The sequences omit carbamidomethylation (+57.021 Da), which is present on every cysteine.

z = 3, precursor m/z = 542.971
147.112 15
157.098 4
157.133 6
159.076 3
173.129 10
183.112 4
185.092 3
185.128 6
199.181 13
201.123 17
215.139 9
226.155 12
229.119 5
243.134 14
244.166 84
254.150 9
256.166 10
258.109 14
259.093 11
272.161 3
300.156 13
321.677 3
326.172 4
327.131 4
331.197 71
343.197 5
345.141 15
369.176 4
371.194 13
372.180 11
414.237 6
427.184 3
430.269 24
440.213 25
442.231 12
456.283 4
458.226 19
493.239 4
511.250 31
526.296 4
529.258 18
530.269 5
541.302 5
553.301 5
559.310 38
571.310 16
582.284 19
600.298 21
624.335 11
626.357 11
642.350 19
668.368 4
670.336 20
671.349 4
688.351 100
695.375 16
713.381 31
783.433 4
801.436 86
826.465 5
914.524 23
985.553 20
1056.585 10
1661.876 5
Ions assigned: 147.112 is y(1) +K, 244.166 is y(2) +P, 331.197 is y(3) +S, 430.269 is y(4) +V, 559.310 is y(5) +E, 688.351 is y(6) +E, 801.436 is y(7) +L, 914.524 is y(8) +L, 985.553 is y(9) +A, 1056.585 is y(10) +A, 201.123 is b(2) +LS, 272.161 is b(3) +A, 343.197 is b(4) +A, 458.226 is b(5) +D, 571.310 is b(6) +L, 642.350 is b(7) +A, 713.381 is b(8) +A, 826.465 is b(9) +L, 226.155 is y(2)-H2O, 157.098 is y(3)-H2O²⁺, 541.302 is y(5)-H2O, 670.336 is y(6)-H2O, 783.433 is y(7)-H2O, 183.112 is b(2)-H2O, 254.150 is b(3)-H2O, 440.213 is b(5)-H2O, 553.301 is b(6)-H2O, 624.335 is b(7)-H2O, 695.375 is b(8)-H2O, 173.129 is a(2), 157.133 is int LA-CO, 159.076 is int SA, 185.092 is int SP, 185.128 is int LA, 215.139 is int LE-CO, 229.119 is int DL, 243.134 is int LE, 256.166 is int LAA, 258.109 is int AAD, 259.093 is int EE, 300.156 is int ADL, 345.141 is int SAAD, 371.194 is int AADL, 372.180 is int LEE
Interpretation: LSAADLAALLEEVSPK
Confidence: secure, 99%
Runners-up: nothing close
Chemical formula: C72H123N17O25
Monoisotopic mass: 1625.8876 Da
Explained intensity: 82%
Bonds covered: 14 of 15
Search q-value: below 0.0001
Neutral mass: 1625.891 Da

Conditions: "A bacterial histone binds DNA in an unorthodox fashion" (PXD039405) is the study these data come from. Experimental condition: organism: Bdellovibrio bacteriovorus; material: cells; extract: whole cell extract; method: Q Exactive, HCD, 120 min gradient. The proteins were cleaved with trypsin. Fragmented using HCD.